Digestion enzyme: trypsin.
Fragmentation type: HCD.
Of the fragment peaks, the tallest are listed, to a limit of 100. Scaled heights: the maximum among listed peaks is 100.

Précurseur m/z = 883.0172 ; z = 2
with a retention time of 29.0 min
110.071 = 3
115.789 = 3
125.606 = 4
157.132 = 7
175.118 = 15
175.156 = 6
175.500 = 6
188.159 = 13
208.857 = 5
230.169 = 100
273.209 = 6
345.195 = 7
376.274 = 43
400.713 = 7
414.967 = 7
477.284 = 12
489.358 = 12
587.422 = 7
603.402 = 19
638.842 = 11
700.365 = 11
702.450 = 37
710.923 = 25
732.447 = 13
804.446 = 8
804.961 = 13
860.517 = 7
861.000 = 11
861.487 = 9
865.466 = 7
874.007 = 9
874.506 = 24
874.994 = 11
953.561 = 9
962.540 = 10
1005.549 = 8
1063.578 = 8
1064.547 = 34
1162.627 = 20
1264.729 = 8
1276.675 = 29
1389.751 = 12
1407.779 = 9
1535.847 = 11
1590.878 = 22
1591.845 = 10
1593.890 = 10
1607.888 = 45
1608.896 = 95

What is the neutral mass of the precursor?
1764.020 Da, i.e. (m/z − 1.00728) × 2.

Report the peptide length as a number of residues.
Number of residues: 9.

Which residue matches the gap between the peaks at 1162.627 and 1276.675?
A difference of 114.048 is observed; it matches asparagine (N), residue mass 114.043.

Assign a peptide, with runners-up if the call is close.
1) (tmt)-DK(tmt)TTEENIK(tmt) (99%)

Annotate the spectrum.
230.169  intact tag
345.195  b1+
376.274  y1+
489.358  y2+
603.402  y3+
638.842  b7++
702.450  b2+
710.923  y8++
732.447  y4+
861.487  y5+
874.007  precursor-H2O++
874.506  precursor-NH3++
962.540  y6+
1063.578  y7+
1162.627  b6+
1276.675  b7+
1389.751  b8+

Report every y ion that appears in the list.
y1, y2, y3, y4, y5, y6, y7 and y8.